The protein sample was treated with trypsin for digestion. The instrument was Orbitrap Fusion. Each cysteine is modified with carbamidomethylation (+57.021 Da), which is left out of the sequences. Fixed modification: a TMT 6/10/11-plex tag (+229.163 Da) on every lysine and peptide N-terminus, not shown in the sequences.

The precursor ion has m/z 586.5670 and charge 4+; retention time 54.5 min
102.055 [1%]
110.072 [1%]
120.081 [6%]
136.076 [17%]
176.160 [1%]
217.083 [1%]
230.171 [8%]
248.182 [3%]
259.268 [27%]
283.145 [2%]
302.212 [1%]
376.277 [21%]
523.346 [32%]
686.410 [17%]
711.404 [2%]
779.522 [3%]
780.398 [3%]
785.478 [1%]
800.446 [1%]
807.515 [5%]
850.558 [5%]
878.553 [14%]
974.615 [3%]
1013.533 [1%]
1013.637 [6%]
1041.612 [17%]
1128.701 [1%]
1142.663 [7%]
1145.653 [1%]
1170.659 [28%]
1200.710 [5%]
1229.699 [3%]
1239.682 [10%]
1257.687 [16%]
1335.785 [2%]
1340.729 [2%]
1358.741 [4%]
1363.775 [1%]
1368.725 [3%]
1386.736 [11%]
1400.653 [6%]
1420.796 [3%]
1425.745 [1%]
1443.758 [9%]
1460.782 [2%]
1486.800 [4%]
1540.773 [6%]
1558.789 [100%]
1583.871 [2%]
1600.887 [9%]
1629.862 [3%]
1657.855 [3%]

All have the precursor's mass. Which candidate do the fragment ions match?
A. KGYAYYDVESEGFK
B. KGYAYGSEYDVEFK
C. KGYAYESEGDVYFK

The peptide is KGYAYESEGDVYFK (C). Number of matched b and y ions: 5 for A, 5 for B and 13 for C.

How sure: near certain
Fragment annotation:
| m/z | ion |
|---|---|
| 102.06 | imm E |
| 120.08 | imm F |
| 136.08 | imm Y |
| 217.08 | ES internal |
| 230.17 | whole tag |
| 376.28 | y1 |
| 523.35 | y2 |
| 686.41 | y3 |
| 779.52 | a3 |
| 785.48 | y4 |
| 807.52 | b3 |
| 850.56 | a4 |
| 878.55 | b4 |
| 1041.61 | b5 |
| 1142.66 | a6 |
| 1170.66 | b6 |
| 1229.70 | a7 |
| 1239.68 | b7-H2O |
| 1257.69 | b7 |
| 1358.74 | a8 |
| 1368.73 | b8-H2O |
| 1386.74 | b8 |
| 1425.75 | b9-H2O |
| 1443.76 | b9 |
| 1540.77 | b10-H2O |
| 1558.79 | b10 |
| 1629.86 | a11 |
| 1657.86 | b11 |